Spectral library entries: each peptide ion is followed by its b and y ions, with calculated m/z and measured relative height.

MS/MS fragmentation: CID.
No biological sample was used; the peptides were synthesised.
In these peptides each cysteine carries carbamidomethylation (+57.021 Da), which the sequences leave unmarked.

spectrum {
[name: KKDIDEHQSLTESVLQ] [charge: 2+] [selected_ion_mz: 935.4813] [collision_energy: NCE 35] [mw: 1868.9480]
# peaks
(446.261 100) [y4] (485.308 100) [b4] (600.335 700) [b5] (676.351 200) [y6] (712.854 300) [b12²⁺] (729.378 500) [b6] (756.370 400) [b13²⁺] (789.435 500) [y7]
(805.905 3799) [b14²⁺] (807.386 700) [y14²⁺] (862.447 10000) [b15²⁺] (866.437 500) [b7] (871.434 700) [y15²⁺] (876.467 200) [y8] (994.495 700) [b8] (1004.526 200) [y9]
(1081.527 200) [b9] (1141.585 500) [y10] (1194.611 600) [b10] (1270.627 600) [y11] (1295.659 300) [b11] (1385.654 200) [y12] (1424.702 500) [b12] (1498.738 200) [y13]
(1610.802 400) [b14] (1613.765 200) [y14]
}

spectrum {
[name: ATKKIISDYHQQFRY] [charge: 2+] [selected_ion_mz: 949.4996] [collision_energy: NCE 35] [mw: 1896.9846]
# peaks
(301.187 200) [b3] (338.182 500) [y2] (429.282 700) [b4] (485.251 800) [y3] (542.366 1899) [b5] (613.309 1500) [y4] (622.278 100) [y9²⁺] (655.450 2100) [b6]
(678.820 300) [y10²⁺] (707.378 200) [b12²⁺] (735.362 300) [y11²⁺] (741.368 3101) [y5] (742.482 1400) [b7] (799.410 3799) [y12²⁺] (857.509 4399) [b8] (858.963 4399) [b14²⁺]
(863.457 2600) [y13²⁺] (878.427 3201) [y6] (913.981 500) [y14²⁺] (1020.572 1100) [b9] (1041.490 10000) [y7] (1156.517 3101) [y8] (1157.631 3201) [b10] (1243.549 9502) [y9]
(1285.690 1400) [b11] (1356.633 8501) [y10] (1413.749 900) [b12] (1469.717 5098) [y11] (1560.817 700) [b13] (1597.812 1100) [y12]
}

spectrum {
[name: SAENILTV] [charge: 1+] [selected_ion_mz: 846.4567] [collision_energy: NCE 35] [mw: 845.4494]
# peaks
(402.162 600) [b4] (445.302 100) [y4] (515.246 5801) [b5] (559.345 300) [y5] (628.330 10000) [b6] (688.388 500) [y6] (729.378 10000) [b7]
}

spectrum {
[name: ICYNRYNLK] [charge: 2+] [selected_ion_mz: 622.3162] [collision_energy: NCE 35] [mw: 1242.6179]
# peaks
(260.197 1200) [y2] (274.122 2100) [b2] (347.206 500) [y5²⁺] (374.240 1100) [y3] (404.227 300) [y6²⁺] (435.700 100) [b6²⁺] (437.185 400) [b3] (485.759 1600) [y7²⁺]
(492.721 2800) [b7²⁺] (537.303 1300) [y4] (549.263 1700) [b8²⁺] (551.228 500) [b4] (565.774 10000) [y8²⁺] (693.404 700) [y5] (707.329 1899) [b5] (807.447 1899) [y6]
(870.393 1600) [b6] (970.510 7002) [y7] (984.436 5400) [b7] (1097.520 6802) [b8] (1130.541 900) [y8]
}